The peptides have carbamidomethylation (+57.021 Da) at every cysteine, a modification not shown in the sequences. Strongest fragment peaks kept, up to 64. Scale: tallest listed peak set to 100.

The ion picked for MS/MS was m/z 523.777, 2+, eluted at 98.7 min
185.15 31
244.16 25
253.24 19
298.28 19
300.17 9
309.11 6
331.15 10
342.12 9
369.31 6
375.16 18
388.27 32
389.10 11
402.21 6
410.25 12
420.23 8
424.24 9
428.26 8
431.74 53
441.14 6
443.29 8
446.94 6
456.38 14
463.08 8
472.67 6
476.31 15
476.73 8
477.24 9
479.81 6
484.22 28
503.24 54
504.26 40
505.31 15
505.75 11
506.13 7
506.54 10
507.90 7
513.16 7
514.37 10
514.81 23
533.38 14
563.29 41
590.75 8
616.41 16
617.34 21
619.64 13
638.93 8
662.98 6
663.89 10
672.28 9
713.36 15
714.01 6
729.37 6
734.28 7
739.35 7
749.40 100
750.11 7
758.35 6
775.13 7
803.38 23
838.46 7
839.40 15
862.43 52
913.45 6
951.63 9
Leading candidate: LAIWGMMPK
Estimated confidence: 0.99
Mods: none
Chemical formula: C49H79N11O10S2
Explained intensity: 42%
Bond coverage: 5 of 8
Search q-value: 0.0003
Species: Prymnesium parvum
Observed mass: 1045.539 Da
Residues whose order the peaks leave open: L1-A2, G5-M6, P8-K9
Fragment ions:
185.15 b2
244.16 y2
298.28 b3
375.16 y3
431.74 y7(2+)
484.22 b4
514.81 parent-H2O(2+)
563.29 y5
672.28 b6
749.40 y6
803.38 b7
862.43 y7

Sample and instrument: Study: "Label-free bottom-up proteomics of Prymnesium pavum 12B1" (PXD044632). Sample source (organism): Prymnesium parvum. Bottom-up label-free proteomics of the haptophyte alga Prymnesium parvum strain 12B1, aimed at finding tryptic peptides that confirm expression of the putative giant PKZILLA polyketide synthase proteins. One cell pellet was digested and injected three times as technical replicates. Conditions of this sample: strain: 12B1; material: lyophilized cell pellet; extract: tryptic peptides (urea/SDS lysate). Proteins were proteolysed with trypsin. How were the spectra acquired? On Orbitrap Fusion, using CID. Fragment masses are of low resolution, good to about 0.5 m/z.